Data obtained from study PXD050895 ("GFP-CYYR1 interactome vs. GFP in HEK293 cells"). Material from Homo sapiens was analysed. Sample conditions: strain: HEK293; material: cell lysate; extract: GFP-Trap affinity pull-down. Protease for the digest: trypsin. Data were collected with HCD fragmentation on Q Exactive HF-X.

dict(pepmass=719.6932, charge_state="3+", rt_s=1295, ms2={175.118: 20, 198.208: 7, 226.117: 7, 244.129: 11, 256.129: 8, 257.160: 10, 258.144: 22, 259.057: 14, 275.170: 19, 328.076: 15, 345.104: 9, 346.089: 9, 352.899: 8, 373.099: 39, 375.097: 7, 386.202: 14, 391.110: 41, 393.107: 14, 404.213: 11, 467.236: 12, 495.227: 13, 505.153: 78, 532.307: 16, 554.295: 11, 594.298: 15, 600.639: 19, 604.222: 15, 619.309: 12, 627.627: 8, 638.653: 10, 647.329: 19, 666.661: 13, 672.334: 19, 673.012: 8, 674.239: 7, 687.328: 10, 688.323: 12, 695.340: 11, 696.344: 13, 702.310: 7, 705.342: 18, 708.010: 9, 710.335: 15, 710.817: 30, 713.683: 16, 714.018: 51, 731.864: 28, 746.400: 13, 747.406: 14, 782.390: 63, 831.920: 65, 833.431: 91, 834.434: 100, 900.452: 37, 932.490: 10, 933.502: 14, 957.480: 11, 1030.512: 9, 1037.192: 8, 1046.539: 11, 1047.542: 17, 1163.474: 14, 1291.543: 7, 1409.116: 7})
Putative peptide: AATNHVTPEEKEQVYRER
Certainty: 90%
Also possible: none
Theoretical neutral mass: 2156.0610 Da
Mass error: -1.5 ppm
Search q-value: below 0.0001
From protein: Homologous-pairing protein 2 homolog (PSMC3IP, Q9P2W1)
Protein positions: 149-166
Protein's organism: Homo sapiens
Order taken from the database: P8-E10, K11-E17
Fragment assignments: 833.431 [y6-NH3], 831.920 [y13 2+], 782.390 [y12 2+], 714.018 [precursor-NH3 3+], 900.452 [y14 2+], 731.864 [y11 2+], 175.118 [y1], 672.334 [y16 3+], 713.683 [precursor-H2O 3+], 594.298 [b6], 386.202 [internal KEQ], 495.227 [b5], 467.236 [a5], 244.129 [b3], 695.340 [b7], 957.480 [y15 2+], 554.295 [y8 2+], 638.653 [y15 3+], 226.117 [b3-H2O]